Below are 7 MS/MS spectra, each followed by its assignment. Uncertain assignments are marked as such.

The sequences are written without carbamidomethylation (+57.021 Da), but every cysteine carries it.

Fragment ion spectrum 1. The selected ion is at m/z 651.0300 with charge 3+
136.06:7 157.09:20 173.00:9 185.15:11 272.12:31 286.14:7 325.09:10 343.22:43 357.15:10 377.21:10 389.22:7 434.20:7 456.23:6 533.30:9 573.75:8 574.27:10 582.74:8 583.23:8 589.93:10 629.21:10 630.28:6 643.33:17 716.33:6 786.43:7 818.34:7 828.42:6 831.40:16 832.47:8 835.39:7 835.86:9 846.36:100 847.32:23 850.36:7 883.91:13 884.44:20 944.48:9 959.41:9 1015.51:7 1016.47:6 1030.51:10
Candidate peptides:
1. AIPHRPQGIYNTLITEK (0.65)
2. another sequence or form (0.35)
Ion assignments:
136.06	imm(Y)
157.09	a_2
185.15	b_2
377.21	y_3
589.93	y_15+++
818.34	y_7
835.86	y_14++
884.44	y_15++

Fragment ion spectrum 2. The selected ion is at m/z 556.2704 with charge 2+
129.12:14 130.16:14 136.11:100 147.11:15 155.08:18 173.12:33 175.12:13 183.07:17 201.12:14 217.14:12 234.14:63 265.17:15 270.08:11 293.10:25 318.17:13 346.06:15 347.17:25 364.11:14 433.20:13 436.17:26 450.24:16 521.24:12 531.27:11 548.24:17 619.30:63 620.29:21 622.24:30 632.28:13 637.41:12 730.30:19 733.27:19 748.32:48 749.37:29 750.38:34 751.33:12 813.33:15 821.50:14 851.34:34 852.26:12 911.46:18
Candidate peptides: unassigned

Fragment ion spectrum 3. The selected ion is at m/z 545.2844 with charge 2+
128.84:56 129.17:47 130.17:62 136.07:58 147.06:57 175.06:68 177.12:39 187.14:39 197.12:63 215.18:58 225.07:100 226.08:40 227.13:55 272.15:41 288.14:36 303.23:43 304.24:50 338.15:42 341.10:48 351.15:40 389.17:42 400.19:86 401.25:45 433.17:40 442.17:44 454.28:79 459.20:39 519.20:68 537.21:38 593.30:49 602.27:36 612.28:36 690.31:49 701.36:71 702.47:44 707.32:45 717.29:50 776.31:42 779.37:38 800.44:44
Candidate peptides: unknown

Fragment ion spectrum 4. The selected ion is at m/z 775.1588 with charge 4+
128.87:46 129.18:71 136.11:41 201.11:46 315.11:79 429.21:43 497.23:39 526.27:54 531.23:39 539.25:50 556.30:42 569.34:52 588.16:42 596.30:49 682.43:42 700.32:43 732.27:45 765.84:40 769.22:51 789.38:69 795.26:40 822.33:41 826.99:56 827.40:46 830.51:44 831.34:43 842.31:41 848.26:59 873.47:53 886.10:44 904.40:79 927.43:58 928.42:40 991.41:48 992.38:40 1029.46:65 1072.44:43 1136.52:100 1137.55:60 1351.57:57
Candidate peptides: no confident match

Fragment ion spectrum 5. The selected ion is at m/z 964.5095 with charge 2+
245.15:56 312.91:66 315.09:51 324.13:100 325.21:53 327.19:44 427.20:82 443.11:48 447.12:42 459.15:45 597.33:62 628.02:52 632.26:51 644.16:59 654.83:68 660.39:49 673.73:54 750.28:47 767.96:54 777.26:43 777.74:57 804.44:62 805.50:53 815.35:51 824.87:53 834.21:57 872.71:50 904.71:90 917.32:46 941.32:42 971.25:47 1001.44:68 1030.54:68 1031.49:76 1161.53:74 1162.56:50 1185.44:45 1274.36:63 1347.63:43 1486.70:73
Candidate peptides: unknown

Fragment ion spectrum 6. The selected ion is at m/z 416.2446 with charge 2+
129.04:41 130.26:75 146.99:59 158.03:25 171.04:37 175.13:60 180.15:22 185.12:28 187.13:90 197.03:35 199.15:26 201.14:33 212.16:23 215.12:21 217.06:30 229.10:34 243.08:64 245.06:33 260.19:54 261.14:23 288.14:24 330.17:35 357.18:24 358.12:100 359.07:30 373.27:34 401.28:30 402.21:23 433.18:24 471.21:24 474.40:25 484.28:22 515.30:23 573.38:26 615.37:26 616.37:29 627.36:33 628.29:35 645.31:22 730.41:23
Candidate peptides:
1. TDLELIK (0.95)
Molecular formula: C37H66N8O13 | Intensity explained: 25% | Protein: Nuclease SbcCD subunit C (Tery_1931, Q113Y8) | Location: 226-232
Ion assignments:
129.04	y_1-H2O
146.99	y_1
199.15	b_2-H2O
217.06	b_2
260.19	y_2
330.17	b_3
373.27	y_3
484.28	y_4-H2O
615.37	y_5
730.41	y_6

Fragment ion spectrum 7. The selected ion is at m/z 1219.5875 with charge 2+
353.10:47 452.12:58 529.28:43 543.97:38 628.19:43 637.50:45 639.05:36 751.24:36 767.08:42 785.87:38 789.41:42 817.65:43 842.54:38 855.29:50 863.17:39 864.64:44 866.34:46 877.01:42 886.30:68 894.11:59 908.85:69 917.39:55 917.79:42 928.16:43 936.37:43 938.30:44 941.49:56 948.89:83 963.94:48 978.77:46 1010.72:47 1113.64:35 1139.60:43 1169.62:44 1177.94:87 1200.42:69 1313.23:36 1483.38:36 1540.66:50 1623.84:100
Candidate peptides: not identified

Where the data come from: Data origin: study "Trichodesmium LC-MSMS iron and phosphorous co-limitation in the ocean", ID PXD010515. Sample species: Trichodesmium erythraeum IMS101. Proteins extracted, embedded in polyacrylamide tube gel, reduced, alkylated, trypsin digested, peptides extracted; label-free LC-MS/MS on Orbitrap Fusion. Sample conditions: strain: IMS101. For digestion, trypsin was used. Acquisition was done on Orbitrap Fusion. Fragment m/z values are accurate only to about 0.5.